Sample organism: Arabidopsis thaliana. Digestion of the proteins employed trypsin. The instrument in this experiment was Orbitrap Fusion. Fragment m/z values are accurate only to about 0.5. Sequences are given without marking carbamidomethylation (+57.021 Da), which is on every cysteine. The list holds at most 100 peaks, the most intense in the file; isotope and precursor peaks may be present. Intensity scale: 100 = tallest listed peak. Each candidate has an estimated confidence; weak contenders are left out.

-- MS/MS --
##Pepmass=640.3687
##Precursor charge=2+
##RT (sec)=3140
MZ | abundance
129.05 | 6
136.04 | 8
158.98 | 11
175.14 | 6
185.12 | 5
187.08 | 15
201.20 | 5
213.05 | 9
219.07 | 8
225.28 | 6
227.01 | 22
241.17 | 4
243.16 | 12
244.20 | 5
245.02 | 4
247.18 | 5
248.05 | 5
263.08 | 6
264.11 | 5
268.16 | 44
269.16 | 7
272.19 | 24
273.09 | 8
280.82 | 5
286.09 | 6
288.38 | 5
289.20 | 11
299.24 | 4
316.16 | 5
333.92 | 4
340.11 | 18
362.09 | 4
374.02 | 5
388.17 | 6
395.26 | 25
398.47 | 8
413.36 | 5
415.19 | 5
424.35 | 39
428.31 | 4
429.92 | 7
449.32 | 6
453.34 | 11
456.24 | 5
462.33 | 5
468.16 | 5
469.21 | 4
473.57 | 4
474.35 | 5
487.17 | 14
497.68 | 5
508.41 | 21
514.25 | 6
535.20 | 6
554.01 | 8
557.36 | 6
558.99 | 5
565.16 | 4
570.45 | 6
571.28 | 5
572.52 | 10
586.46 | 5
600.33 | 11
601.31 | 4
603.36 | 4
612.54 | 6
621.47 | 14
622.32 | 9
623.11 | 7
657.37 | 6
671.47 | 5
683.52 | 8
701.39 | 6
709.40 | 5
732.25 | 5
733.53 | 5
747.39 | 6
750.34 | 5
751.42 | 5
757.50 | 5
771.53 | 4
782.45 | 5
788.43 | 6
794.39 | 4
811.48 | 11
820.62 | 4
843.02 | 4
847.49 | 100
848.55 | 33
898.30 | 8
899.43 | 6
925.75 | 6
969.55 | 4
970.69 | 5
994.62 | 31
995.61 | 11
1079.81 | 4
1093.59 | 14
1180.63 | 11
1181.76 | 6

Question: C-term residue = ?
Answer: Lysine (K)

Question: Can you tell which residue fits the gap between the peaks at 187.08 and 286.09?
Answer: Spacing 99.01 -> valine (V), residue mass 99.07.

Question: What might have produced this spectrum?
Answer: VSVFPEIIFTK, 99%

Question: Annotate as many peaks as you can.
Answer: y7 847.49, b3-H2O 268.16, y7(2+) 424.35, y7 M+1 848.55, y8 994.62, y3 395.26, y4 508.41, b2 187.08, y5 621.47, y9 1093.59, y8 M+1 995.61, y10 1180.63, a2 158.98, b3 286.09, y10 M+1 1181.76, y5-H2O 603.36

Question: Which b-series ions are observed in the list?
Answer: b2 and b3.